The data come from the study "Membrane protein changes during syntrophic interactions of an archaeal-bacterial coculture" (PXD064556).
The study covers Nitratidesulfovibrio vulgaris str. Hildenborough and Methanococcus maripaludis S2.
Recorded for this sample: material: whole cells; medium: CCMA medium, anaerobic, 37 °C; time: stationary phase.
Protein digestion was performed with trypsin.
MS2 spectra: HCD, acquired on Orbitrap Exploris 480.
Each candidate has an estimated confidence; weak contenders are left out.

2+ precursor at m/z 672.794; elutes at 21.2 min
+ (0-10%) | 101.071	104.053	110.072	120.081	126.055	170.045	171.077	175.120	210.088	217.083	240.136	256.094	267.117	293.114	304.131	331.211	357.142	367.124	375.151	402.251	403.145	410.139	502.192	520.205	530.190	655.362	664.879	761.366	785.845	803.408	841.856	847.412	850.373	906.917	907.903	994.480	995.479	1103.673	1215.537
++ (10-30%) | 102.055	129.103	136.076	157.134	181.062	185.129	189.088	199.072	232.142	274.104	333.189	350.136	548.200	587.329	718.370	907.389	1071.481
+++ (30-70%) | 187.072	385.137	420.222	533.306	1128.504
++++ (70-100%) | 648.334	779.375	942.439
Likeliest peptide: ESGEYMDLSTGR, probability 99%
Modifications: none; Formula: C54H85N15O23S; Calculated mass: 1343.5663 Da; Explained intensity: 73%; Backbone bonds with an ion: 11 of 11; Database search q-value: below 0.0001; From protein: Replication protein A (rpa, Q6LYF9); Species: Methanococcus maripaludis
Fragment matches: 102.055 (a1); 104.053 (M immonium); 136.076 (Y immonium); 175.120 (y1); 187.072 (internal GE); 189.088 (a2); 199.072 (b2-H2O); 217.083 (b2); 232.142 (y2); 256.094 (b3-H2O); 274.104 (b3); 293.114 (internal EY); 333.189 (y3); 350.136 (internal GEY); 375.151 (a4); 385.137 (b4-H2O); 403.145 (b4); 410.139 (internal YMD); 420.222 (y4); 533.306 (y5); 548.200 (b5-H2O); 648.334 (y6); 761.366 (y7-H2O); 779.375 (y7); 942.439 (y8); 1071.481 (y9); 1128.504 (y10); 1215.537 (y11)